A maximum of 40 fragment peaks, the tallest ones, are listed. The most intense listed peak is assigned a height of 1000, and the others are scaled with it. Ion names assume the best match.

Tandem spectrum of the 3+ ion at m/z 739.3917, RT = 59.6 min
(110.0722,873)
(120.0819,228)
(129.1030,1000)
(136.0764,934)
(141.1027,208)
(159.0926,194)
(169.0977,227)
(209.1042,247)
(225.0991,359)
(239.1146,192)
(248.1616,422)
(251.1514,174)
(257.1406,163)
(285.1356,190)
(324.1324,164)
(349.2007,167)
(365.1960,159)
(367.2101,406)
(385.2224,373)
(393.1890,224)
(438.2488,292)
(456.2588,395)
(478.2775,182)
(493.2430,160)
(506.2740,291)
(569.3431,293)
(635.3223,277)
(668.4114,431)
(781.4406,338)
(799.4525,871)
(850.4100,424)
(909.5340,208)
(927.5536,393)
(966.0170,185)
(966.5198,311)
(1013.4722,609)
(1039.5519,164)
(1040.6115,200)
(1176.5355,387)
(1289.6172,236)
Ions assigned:
248.16: y2 +TK
385.22: y3 +H
456.26: y4 +A
569.34: y5 +I
668.41: y6 +V
799.45: y7 +M
927.55: y8 +K
169.10: b2 +PA
393.19: b4 +SH
506.27: b5 +L
635.32: b6 +E
850.41: b9 +SAG
1013.47: b10 +Y
1176.54: b11 +Y
1289.62: b12 +L
129.10: y1-H2O
367.21: y3-H2O
438.25: y4-H2O
781.44: y7-H2O
909.53: y8-H2O
141.10: a2
365.20: a4
478.28: a5
209.10: internal AH
225.10: internal SH
239.11: internal HT
251.15: internal HL
110.07: Imm-H
136.08: Imm-Y
Putative IDs:
1. PASHLESAGYYLKMVIAHTK | 99%
Modified residues: none | Formula: C101H158N26O28S | Precursor mass error: +3.3 ppm | Intensity explained: 84% | Bond coverage: 14 of 19 | Protein match: Beta-glucuronidase (GUSB, P08236) | Species: Homo sapiens | Precursor neutral mass: 2215.153 Da | Order taken from the database: P1-A2, S3-H4, S7-G9, T19-K20

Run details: The sample derives from Homo sapiens. Which fragmentation method? HCD.